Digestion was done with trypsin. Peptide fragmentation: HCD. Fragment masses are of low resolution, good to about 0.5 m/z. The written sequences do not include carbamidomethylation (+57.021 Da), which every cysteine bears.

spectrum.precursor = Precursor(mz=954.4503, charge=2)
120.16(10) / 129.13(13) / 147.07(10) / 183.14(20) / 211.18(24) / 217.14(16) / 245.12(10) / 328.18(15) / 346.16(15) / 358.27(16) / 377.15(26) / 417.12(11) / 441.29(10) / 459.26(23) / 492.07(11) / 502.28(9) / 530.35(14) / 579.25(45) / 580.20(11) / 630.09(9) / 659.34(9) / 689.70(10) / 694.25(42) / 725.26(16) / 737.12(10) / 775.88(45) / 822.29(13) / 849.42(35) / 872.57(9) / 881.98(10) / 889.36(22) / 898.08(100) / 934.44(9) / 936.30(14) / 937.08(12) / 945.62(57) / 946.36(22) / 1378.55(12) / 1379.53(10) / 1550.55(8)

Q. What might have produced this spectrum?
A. LPFTAGANGEQKDSDTEK
P(correct): 99%

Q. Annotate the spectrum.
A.
- imm F, 120.16
- y1-H2O, 129.13
- y1, 147.07
- a2, 183.14
- b2, 211.18
- b3, 358.27
- y3, 377.15
- b4-H2O, 441.29
- b4, 459.26
- a5, 502.28
- b5, 530.35
- y5, 579.25
- y5 13C, 580.20
- y13++, 689.70
- y6, 694.25
- y14++, 725.26
- y15++, 775.88
- y7, 822.29
- y16++, 849.42
- y17++, 898.08
- precursor-H2O++, 945.62
- y13, 1378.55
- y13 13C, 1379.53
- y15, 1550.55

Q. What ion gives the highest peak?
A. Ion y17++ is the peak at m/z 898.08: the last 17 residues (PFTAGANGEQKDSDTEK), charge 2+.